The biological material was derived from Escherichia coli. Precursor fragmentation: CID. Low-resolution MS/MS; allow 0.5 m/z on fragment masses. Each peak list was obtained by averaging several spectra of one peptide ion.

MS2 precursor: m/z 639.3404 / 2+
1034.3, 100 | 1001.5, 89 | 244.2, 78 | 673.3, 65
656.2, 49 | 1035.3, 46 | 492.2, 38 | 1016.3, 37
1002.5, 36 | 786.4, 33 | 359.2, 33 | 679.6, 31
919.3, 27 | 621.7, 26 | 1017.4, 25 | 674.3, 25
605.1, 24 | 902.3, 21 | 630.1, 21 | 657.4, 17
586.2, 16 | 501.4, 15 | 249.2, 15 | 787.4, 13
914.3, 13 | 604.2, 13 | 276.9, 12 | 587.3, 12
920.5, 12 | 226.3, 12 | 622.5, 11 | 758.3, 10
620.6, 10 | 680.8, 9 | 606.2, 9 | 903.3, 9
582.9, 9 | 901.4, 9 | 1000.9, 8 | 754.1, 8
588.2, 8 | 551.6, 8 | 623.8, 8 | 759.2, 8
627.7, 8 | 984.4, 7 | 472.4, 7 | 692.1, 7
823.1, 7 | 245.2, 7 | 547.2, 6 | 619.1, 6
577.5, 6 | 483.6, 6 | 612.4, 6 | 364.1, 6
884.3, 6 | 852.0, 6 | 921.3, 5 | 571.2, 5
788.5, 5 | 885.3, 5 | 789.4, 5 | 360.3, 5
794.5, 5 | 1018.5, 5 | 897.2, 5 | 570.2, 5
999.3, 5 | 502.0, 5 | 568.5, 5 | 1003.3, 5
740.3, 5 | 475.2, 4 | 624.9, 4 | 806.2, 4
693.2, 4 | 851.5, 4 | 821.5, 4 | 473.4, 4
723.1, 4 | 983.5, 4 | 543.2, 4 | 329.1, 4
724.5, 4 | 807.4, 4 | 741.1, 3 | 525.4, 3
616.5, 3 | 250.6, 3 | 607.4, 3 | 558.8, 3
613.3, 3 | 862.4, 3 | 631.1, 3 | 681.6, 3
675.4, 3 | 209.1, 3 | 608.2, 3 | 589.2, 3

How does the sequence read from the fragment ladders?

The precursor at m/z 639.3404 with charge 2+ has a neutral mass of 1276.666 Da.

Series: y; read from: C-terminus; start: water plus a proton (19.018):
y2 244.2: +225.2 = perhaps K/Q + P (order unknown)
y3 359.2: +115.0 = D
y4 472.4: +113.2 = L/I
y5 586.2: +113.8 = N
y6 673.3: +87.1 = S
y7 786.4: +113.1 = L/I
y8 914.3: +127.9 = K/Q
y9 1001.5: +87.2 = S
End of the y ladder to MH+: 276.2 = perhaps E + F, or E + M(+15.99), or L/I + Y (order unknown)

b series from the N-terminal end, starting value H+ (1.007):
b2 276.9: +275.9 = perhaps E + F, or E + M(+15.99), or L/I + Y (order unknown)
b3 364.1: +87.2 = S
b4 492.2: +128.1 = K/Q
b5 605.1: +112.9 = L/I
b 919.3: +314.2 = perhaps K/Q + W (order unknown)
b 1034.3: +115.0 = D
Whole peptide (MH+, less water) minus the last b ion: 225.4 = perhaps K/Q + P (order unknown)

The steps fix <gap 275.9>S(K/Q)LSNLD<gap 225.2>, where a mass stands for residues that they leave open. L stands for leucine or isoleucine, which have the same mass.

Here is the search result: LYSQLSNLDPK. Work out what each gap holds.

- LY: calculated 276.147, observed 275.9
- PK: calculated 225.148, observed 225.2
Calculated mass 1276.666 Da; observed 1276.666 Da.

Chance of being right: 99%
Assigned peaks: 244.2 y2, 359.2 y3, 472.4 y4, 586.2 y5, 673.3 y6, 786.4 y7, 914.3 y8, 1001.5 y9, 501.4 y9(2+), 582.9 y10(2+), 276.9 b2, 364.1 b3, 492.2 b4, 605.1 b5, 919.3 b8, 1034.3 b9, 983.5 y9-18, 475.2 b4-17, 901.4 b8-18, 902.3 b8-17, 249.2 a2, 630.1 precursor-18(2+), 360.3 y3 isotope, 606.2 b5 isotope, 787.4 y7 isotope, 903.3 b8-17 isotope, 1002.5 y9 isotope, 1035.3 b9 isotope